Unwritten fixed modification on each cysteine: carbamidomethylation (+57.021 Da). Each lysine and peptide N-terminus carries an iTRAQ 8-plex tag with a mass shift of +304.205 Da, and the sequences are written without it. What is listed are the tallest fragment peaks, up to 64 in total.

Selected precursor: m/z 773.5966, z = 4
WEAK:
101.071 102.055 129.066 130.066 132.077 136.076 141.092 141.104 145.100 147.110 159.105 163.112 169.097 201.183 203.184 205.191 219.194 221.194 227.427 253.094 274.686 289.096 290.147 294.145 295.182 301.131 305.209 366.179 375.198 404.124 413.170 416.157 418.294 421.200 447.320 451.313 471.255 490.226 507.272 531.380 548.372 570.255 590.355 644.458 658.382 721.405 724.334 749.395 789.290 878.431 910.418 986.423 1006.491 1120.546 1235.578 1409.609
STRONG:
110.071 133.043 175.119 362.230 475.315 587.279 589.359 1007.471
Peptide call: GLNCEQCQDFYHDLPWHPAEDR (prob. 99%)
Mods: only the fixed ones | Backbone bonds with an ion: 16 of 21 | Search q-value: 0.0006 | Residues whose order the peaks leave open: C7-D9, F10-H12, A19-E20
Annotation: 101.07 (immonium Q), 102.06 (immonium E), 110.07 (immonium H), 133.04 (immonium C(cam)), 136.08 (immonium Y), 169.10 (int PA), 175.12 (y1), 253.09 (int HD), 289.10 (int QC), 290.15 (y2), 294.15 (y5++), 301.13 (int YH), 362.23 (b1), 366.18 (int HDL), 404.12 (int NCE), 416.16 (int YHD), 421.20 (int PWH), 447.32 (a2), 475.32 (b2), 490.23 (y4), 570.26 (y5-NH3), 587.28 (y5), 589.36 (b3), 724.33 (y6), 749.40 (b4), 878.43 (b5), 910.42 (y7), 986.42 (b13++), 1006.49 (b6), 1007.47 (y8), 1120.55 (y9), 1235.58 (y10), 1409.61 (b9)

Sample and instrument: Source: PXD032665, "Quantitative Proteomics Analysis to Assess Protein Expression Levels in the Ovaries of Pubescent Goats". Sample source (organism): Capra hircus. The sample: strain: Anhui white goat; material: ovary; itraq mix: prepubertal and pubertal ovaries. The protease used was trypsin. MS used: Q Exactive HF.